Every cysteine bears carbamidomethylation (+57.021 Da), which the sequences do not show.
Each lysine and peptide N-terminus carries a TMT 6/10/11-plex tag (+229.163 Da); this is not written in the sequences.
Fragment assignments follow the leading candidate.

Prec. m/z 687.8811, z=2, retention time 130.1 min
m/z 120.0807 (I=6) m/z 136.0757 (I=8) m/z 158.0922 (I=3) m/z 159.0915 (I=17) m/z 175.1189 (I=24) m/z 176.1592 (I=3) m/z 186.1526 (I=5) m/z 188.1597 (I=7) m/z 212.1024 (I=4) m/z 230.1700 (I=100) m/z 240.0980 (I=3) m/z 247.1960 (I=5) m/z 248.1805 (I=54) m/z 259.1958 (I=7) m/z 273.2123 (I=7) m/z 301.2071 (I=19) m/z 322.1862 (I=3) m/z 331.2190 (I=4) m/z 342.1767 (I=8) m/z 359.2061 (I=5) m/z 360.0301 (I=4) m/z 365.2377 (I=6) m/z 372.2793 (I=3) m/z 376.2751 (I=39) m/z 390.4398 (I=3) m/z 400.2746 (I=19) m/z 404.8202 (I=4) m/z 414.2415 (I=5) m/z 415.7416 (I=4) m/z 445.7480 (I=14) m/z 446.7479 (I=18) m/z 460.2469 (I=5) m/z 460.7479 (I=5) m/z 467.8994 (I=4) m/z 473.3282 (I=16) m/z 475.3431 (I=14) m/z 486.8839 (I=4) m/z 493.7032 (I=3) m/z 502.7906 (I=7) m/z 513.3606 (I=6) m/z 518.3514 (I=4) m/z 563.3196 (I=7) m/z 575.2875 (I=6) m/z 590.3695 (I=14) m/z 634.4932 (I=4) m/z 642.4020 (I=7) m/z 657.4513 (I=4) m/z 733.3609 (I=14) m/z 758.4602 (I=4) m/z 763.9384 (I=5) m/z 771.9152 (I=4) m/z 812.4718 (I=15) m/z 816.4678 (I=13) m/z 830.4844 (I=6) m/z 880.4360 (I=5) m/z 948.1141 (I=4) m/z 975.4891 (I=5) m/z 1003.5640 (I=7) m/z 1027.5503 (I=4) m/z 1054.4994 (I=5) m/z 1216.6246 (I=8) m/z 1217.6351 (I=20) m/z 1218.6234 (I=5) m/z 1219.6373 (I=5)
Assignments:
y1: 175.1189
y3: 359.2061
y6: 733.3609
y8: 975.4891
b1: 301.2071
b2: 400.2746
b3: 513.3606
b4: 642.4020
b6: 830.4844
y1-NH3: 158.0922
y3-NH3: 342.1767
b6-H2O: 812.4718
a1: 273.2123
a2: 372.2793
immonium W: 159.0915
intact tag: 230.1700
Peptide matches:
  AVLESTWPSR, 0.99
Theoretical neutral mass: 1373.7506 Da
Bonds covered: 7 of 9
Species: Homo sapiens
Measured neutral mass: 1373.748 Da

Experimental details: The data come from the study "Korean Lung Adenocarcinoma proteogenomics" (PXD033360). Organism: Homo sapiens. Recorded for this sample: material: lung tissue; clinical group: never-smoker lung adenocarcinoma without EGFR or ALK alteration; extract: tryptic peptides, high-pH reversed-phase fraction, global proteome; fraction: 6. The protease used was trypsin. Instrument used: Q Exactive. Fragmentation used: HCD.